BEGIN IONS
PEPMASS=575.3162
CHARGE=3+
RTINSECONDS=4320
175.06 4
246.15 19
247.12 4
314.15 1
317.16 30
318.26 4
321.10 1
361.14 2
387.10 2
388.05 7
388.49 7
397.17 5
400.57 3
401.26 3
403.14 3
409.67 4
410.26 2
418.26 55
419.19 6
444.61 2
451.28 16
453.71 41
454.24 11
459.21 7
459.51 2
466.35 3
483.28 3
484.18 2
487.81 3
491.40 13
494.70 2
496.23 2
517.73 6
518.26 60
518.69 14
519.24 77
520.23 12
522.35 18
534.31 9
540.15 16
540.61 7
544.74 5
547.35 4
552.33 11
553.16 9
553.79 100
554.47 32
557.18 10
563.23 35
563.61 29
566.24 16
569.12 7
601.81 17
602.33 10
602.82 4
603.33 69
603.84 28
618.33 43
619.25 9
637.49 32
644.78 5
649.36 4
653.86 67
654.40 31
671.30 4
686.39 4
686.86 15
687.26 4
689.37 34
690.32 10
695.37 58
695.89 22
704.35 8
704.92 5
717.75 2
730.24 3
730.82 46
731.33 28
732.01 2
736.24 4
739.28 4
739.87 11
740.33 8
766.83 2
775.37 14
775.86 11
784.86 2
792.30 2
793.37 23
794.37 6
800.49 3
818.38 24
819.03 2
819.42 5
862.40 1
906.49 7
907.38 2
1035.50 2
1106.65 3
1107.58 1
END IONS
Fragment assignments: 175.06 = y1, 246.15 = y2, 317.16 = y3, 519.24 = y5, 618.33 = y6, 689.37 = y7, 818.38 = y8, 409.67 = y8++, 466.35 = y9++, 494.70 = y10++, 649.36 = b3, 793.37 = b5, 906.49 = b6, 453.71 = b6++, 1035.50 = b7, 518.26 = b7++, 1106.65 = b8, 553.79 = b8++, 603.33 = b9++, 704.35 = b11++, 739.87 = b12++, 775.86 = b13++, 695.37 = b11-H2O++, 730.82 = b12-H2O++, 418.26 = b1 or y4, 653.86 = y13++ or b10++, 520.23 = y5 iso1, 619.25 = y6 iso1, 690.32 = y7 iso1, 794.37 = b5 iso1, 907.38 = b6 iso1, 1107.58 = b8 iso1
Proposed sequence: [+304.2071]-LC[+57.0215]ASGLEAVTTAAR
Est. probability: 99%
Mods: a TMTpro tag on the N-terminus and carbamidomethylation on C2; Elemental formula: C66[13C]7H127N19[15N]2O24S; Monoisotopic mass: 1722.9259 Da; Intensity explained: 58%; Bonds covered: 10 of 13; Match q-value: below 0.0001; Protein match: acetyl-CoA C-acyltransferase (KY5_7306, A0A291QLH1); Residues: 89-102; Neutral mass: 1722.927 Da; Stretches of unproven order: L1-A3

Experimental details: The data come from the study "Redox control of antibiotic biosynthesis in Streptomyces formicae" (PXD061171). Species: Streptomyces formicae. Conditions of this sample: material: whole-cell biomass; medium: SFM agar; time: 5 days growth. Digestion enzyme: trypsin. The peptide ions were fragmented by CID; the mass spectrometer was Orbitrap Eclipse. Fragment m/z values are accurate only to about 0.5.